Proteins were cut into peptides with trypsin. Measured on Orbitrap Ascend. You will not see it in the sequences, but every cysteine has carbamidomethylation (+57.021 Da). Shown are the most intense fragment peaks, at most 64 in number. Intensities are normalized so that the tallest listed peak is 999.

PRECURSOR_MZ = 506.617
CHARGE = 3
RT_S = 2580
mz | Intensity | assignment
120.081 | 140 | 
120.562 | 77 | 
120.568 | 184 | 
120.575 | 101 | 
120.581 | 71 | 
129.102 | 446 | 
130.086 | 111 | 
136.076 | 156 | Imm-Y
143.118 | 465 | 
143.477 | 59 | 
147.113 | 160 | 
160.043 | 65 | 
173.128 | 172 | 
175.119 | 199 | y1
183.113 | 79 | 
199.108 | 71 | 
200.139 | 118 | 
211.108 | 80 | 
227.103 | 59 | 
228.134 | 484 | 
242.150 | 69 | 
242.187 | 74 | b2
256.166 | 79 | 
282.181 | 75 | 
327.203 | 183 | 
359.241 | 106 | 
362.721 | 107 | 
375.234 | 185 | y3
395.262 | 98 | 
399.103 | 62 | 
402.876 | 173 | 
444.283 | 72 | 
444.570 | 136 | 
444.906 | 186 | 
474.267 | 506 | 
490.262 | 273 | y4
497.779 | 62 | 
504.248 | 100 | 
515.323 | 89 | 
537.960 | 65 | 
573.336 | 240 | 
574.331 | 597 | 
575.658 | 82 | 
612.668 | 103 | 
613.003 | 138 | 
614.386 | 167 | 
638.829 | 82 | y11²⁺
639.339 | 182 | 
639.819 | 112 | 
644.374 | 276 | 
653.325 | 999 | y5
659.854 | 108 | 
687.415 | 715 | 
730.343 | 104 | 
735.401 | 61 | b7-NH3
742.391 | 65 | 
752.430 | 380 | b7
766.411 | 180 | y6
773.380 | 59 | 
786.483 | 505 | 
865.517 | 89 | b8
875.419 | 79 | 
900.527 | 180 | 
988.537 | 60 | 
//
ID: LKPEGNLLYDTVR - 0.99
Elemental formula: C68H112N18O21; Intensity explained: 23%; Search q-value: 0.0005; Neutral mass: 1516.829 Da